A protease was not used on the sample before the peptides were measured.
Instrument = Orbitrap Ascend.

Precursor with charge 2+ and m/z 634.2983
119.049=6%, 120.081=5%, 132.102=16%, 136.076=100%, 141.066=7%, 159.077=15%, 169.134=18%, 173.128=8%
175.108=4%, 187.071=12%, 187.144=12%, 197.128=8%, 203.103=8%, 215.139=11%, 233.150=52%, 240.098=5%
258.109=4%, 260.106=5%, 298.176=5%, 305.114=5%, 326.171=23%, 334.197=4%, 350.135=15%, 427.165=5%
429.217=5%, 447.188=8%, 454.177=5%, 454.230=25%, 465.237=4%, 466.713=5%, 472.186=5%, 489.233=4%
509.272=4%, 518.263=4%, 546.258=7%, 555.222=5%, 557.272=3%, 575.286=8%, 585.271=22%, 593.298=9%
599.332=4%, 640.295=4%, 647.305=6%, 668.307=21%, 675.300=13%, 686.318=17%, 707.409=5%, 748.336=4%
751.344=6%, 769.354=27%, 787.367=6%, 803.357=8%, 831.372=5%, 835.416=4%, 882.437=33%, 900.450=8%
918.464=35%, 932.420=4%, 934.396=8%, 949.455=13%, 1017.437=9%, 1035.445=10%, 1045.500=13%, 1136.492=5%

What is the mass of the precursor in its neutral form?
It comes to 1266.582 Da, via (m/z − 1.00728) × 2.

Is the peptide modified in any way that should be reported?
Modifications to report: none.

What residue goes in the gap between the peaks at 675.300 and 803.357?
For a gap of 128.057, the match is glutamine (Q), with residue mass 128.059.

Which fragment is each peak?
132.10 -> y1 +I, 233.15 -> y2 +T, 334.20 -> y3 +T, 465.24 -> y4 +M, 593.30 -> y5 +Q, 918.46 -> y8 +PVE, 187.07 -> b2 +GE, 350.14 -> b3 +Y, 447.19 -> b4 +P, 546.26 -> b5 +V, 675.30 -> b6 +E, 803.36 -> b7 +Q, 934.40 -> b8 +M, 1035.45 -> b9 +T, 1136.49 -> b10 +T, 215.14 -> y2-18, 575.29 -> y5-18, 900.45 -> y8-18, 1017.44 -> b9-18, 159.08 -> a2, 518.26 -> a5, 647.31 -> a6, 169.13 -> internal PV-28, 175.11 -> internal TT-28, 197.13 -> internal PV, 203.10 -> internal TT, 240.10 -> internal EQ-18, 258.11 -> internal EQ, 260.11 -> internal QM, 326.17 -> internal PVE, 454.23 -> internal PVEQ, 489.23 -> internal EYPV, 585.27 -> internal PVEQM, 686.32 -> internal PVEQMT, 136.08 -> imm Y

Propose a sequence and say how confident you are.
GEYPVEQMTTI
Conf.: 0.99
Also possible: none close